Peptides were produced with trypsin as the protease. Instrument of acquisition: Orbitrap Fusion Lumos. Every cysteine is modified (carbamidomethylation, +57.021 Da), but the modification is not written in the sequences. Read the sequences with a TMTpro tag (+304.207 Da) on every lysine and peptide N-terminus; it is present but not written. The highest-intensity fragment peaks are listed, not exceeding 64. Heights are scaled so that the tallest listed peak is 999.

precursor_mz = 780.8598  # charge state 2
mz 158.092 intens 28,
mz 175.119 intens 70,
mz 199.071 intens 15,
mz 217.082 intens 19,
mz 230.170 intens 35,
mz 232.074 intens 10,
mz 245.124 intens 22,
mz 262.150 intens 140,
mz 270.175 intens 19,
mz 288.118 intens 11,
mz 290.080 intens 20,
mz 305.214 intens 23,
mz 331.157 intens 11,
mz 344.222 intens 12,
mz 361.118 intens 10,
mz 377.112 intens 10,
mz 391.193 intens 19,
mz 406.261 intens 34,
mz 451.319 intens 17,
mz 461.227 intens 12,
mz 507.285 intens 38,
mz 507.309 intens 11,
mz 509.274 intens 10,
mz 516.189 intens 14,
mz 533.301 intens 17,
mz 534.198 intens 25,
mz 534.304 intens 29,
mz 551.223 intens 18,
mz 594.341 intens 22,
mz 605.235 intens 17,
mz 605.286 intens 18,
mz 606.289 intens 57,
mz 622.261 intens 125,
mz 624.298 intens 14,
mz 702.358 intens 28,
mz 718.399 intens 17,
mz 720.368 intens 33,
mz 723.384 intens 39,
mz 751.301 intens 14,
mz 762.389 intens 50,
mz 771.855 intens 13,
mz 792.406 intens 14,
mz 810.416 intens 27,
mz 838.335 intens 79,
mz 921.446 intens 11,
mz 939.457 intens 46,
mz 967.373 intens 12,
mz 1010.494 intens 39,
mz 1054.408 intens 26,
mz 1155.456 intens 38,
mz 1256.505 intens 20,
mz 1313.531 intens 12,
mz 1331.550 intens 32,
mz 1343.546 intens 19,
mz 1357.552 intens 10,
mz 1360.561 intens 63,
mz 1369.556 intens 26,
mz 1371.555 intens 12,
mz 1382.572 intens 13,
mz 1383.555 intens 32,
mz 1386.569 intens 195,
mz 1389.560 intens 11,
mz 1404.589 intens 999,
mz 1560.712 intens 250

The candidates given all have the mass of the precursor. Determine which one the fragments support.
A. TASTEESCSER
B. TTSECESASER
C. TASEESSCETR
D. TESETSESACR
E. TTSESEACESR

Choice E (TTSESEACESR). Ion matches (b and y): 6 for A, 10 for B, 3 for C, 5 for D and 17 for E.

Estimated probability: 0.99
Assigned peaks:
mz,ion
1560.712,prec+
262.150,y2+
622.261,y5+
838.335,y7+
175.119,y1+
939.457,b6+
723.384,b4+
1010.494,b7+
1155.456,y10+
406.261,b1+
158.092,y1-NH3+
810.416,b5+
1054.408,y9+
534.198,y4-NH3+
305.214,cleaved tag
245.124,y2-NH3+
594.341,b3+
391.193,y3+
551.223,y4+
605.235,y5-NH3+
751.301,y6+
792.406,b5-H2O+
771.855,prec-H2O++
967.373,y8+
507.309,b2+
921.446,b6-H2O+
288.118,internal SEA
377.112,internal CES
361.118,internal EAC